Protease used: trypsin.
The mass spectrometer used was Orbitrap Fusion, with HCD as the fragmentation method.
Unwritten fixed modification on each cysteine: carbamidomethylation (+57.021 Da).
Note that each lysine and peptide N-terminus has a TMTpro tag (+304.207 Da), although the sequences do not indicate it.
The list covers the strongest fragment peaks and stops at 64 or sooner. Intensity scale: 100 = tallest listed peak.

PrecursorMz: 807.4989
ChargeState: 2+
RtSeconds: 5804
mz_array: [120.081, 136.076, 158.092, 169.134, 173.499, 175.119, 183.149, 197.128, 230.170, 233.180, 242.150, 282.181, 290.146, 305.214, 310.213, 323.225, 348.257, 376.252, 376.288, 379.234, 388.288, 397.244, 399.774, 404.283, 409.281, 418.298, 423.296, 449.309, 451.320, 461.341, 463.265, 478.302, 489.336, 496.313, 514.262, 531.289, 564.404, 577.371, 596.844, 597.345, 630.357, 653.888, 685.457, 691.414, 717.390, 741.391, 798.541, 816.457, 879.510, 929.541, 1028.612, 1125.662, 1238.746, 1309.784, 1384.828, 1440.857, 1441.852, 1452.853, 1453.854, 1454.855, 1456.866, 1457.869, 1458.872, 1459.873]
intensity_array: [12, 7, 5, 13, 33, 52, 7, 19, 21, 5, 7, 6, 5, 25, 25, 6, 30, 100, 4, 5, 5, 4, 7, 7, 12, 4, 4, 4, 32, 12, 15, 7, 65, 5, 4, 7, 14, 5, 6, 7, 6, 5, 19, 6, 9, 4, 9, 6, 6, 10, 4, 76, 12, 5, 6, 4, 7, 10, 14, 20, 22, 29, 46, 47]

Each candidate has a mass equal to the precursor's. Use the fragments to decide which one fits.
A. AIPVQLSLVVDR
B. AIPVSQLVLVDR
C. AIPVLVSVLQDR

Answer: C (AIPVLVSVLQDR).

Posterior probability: 99%
Explained peaks:
  158.09 y1-NH3
  169.13 PV-CO internal
  175.12 y1
  197.13 PV internal
  242.15 LQ internal
  290.15 y2
  305.21 intact tag
  310.21 IPV internal
  348.26 a1
  376.25 b1
  409.28 PVLV internal
  423.30 IPVL internal
  461.34 a2
  489.34 b2
  496.31 PVLVS internal
  514.26 y4-NH3
  531.29 y4
  630.36 y5
  685.46 b4
  717.39 y6
  798.54 b5
  816.46 y7
  929.54 y8
  1028.61 y9
  1125.66 y10
  1238.75 y11